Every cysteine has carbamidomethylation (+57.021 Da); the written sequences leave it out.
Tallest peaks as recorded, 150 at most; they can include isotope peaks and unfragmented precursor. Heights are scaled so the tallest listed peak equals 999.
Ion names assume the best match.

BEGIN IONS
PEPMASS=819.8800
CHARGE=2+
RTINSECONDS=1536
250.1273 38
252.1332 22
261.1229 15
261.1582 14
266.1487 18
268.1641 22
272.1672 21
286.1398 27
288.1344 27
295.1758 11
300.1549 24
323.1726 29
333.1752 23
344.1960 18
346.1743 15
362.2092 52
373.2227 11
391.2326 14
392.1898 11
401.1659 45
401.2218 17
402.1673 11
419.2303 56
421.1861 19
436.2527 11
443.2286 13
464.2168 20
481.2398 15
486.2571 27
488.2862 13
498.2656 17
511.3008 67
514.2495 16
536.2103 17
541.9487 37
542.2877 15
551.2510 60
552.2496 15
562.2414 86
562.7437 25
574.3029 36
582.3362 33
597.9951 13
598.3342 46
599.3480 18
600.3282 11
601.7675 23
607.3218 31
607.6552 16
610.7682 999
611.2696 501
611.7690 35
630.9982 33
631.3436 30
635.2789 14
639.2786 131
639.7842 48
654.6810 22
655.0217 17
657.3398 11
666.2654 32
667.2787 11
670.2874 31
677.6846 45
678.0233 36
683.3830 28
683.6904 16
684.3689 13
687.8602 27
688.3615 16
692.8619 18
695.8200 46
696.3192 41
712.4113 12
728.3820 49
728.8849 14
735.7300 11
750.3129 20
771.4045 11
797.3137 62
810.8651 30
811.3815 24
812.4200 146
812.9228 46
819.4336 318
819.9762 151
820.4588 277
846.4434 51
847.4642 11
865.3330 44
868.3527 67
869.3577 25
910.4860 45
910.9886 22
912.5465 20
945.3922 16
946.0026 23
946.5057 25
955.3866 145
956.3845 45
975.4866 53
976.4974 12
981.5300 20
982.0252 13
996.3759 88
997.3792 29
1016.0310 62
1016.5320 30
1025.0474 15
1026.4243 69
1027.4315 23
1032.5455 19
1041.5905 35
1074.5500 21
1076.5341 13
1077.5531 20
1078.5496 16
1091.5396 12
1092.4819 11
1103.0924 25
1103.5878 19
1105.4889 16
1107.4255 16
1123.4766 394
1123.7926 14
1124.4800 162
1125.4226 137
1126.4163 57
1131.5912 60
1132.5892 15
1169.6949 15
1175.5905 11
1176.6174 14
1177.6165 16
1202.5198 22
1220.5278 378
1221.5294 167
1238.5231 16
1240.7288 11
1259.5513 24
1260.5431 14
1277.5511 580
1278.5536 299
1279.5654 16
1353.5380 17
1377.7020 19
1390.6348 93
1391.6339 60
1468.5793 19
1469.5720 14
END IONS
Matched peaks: 333.1752 (y_3); 464.2168 (y_4); 551.2510 (y_5); 797.3137 (y_7); 868.3527 (y_8); 955.3866 (y_9); 1026.4243 (y_10); 1123.4766 (y_11); 562.2414 (y_11(2+)); 1220.5278 (y_12); 610.7682 (y_12(2+)); 1277.5511 (y_13); 639.2786 (y_13(2+)); 1390.6348 (y_14); 695.8200 (y_14(2+)); 362.2092 (b_3); 419.2303 (b_4); 684.3689 (b_7); 771.4045 (b_8); 1202.5198 (y_12-18); 601.7675 (y_12-18(2+)); 344.1960 (b_3-18); 401.2218 (b_4-18); 391.2326 (a_4); 252.1332 (internal GPP); 261.1582 (internal FI); 266.1487 (internal PPA); 268.1641 (internal IGP); 323.1726 (internal GPPA); 552.2496 (y_5 M+1); 562.7437 (y_11(2+) M+1); 611.2696 (y_12(2+) M+1); 611.7690 (y_12(2+) M+2); 639.7842 (y_13(2+) M+1); 696.3192 (y_14(2+) M+1); 869.3577 (y_8 M+1); 956.3845 (y_9 M+1); 1027.4315 (y_10 M+1); 1124.4800 (y_11 M+1); 1221.5294 (y_12 M+1); 1278.5536 (y_13 M+1); 1279.5654 (y_13 M+2); 1391.6339 (y_14 M+1)
Call: TFIGPPASAMDSMGEK
ID confidence: 0.99
Modified residues: none; Elemental formula: C70H111N17O24S2; Mass error: +1.5 ppm; Bonds covered: 11 of 15; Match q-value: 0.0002; Taxon: Myxococcus xanthus

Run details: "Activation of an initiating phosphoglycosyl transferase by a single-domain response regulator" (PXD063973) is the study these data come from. Species: Myxococcus xanthus DK 1622. Sample details: strain: DK1622 background; material: cells. The protein sample was treated with trypsin for digestion. Spectra were recorded on Orbitrap Exploris 480 using HCD fragmentation.